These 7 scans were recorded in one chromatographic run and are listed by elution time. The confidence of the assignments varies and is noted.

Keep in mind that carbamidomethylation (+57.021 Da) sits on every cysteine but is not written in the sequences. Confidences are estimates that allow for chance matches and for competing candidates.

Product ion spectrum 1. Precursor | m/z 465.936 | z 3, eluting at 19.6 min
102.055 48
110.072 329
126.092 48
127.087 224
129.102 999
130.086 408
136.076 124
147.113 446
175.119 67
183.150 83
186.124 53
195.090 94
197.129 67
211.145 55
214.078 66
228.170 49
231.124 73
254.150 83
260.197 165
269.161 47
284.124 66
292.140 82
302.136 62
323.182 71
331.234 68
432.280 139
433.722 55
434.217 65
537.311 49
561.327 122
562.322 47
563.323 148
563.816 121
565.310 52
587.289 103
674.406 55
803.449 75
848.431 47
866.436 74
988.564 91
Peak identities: nothing assigned
Rank 1: no confident match

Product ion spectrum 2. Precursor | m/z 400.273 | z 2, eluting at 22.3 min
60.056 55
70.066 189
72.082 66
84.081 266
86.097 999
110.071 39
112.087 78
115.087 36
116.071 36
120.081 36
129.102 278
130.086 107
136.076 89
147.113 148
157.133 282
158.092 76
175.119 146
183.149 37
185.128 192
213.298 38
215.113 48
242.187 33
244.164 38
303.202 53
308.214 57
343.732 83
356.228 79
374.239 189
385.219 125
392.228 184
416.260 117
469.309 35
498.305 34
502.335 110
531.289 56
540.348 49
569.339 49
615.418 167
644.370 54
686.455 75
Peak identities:
mz,ion
86.097,L/I immonium
157.133,a2
129.102,y1-H2O
84.081,K-NH3 immonium
185.128,b2
374.239,y4
615.418,y6
147.113,y1
502.335,y5
130.086,y1-NH3
343.732,y7²⁺
356.228,y4-H2O
686.455,y7
72.082,V immonium
308.214,y6²⁺
303.202,y3
242.187,LK internal
Rank 1: LALKAGVK
Confidence: good, 95%
Likely interfering peptide: RLDIAGR [z=2] - y1 175.119, b3 385.219, y4 416.260, b4 498.305, y5 531.289, b5 569.339, y6 644.370

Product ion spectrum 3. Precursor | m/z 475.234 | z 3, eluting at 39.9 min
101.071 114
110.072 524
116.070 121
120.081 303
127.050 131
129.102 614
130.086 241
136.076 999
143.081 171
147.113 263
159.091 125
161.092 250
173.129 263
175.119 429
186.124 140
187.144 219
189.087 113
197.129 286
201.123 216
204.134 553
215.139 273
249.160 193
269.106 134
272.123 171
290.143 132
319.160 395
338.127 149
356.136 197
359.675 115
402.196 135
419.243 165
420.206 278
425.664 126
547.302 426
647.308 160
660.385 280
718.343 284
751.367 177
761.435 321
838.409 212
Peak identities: nothing assigned
Rank 1: unknown

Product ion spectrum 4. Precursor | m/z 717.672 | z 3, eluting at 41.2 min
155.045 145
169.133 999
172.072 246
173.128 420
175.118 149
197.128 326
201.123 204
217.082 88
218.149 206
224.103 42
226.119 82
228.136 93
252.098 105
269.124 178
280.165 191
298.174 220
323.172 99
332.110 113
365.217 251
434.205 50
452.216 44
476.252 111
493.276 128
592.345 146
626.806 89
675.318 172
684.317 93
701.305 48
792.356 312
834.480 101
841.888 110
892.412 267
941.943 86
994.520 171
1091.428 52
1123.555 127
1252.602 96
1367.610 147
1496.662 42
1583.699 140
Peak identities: nothing assigned
Rank 1: no confident match

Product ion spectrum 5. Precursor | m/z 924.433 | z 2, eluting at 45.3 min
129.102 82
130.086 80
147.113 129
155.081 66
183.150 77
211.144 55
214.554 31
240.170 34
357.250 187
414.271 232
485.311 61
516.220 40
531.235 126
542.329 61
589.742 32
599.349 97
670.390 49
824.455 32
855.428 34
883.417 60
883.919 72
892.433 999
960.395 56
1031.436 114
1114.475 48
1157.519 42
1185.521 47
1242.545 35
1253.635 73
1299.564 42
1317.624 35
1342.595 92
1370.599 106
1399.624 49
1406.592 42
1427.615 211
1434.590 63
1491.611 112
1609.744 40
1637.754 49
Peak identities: nothing assigned
Rank 1: not identified

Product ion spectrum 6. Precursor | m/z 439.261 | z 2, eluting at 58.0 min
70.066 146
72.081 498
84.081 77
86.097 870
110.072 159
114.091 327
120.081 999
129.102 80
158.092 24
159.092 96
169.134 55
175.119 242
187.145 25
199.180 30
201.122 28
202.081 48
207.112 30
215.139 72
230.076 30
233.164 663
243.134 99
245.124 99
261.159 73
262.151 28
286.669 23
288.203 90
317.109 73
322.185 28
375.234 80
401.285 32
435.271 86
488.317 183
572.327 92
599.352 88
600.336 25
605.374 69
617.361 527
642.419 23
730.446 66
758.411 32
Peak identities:
mz,ion
120.081,F immonium
86.097,L/I immonium
233.164,a2
617.361,y5
175.119,y1
488.317,y4
243.134,IE internal
245.124,y2-NH3
599.352,y5-H2O
375.234,y3
261.159,b2
215.139,IE-CO internal
730.446,y6
262.151,y2
201.122,IS internal
600.336,y5-NH3
158.092,y1-NH3
Rank 1: FIELISR
Confidence: firm, 98%

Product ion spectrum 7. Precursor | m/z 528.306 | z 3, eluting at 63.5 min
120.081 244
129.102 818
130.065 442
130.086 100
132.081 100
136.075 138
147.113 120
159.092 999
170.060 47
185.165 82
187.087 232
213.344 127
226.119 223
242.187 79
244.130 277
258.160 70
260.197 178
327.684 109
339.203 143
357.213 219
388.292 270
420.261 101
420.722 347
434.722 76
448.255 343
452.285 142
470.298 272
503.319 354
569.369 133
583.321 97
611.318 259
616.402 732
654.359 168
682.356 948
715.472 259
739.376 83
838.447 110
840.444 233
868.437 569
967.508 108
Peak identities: nothing assigned
Rank 1: no peptide assigned

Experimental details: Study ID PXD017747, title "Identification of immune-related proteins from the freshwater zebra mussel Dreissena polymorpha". In terms of species, the sample is from Dreissena polymorpha. Digestion was done with trypsin. Which instrument? Q Exactive HF.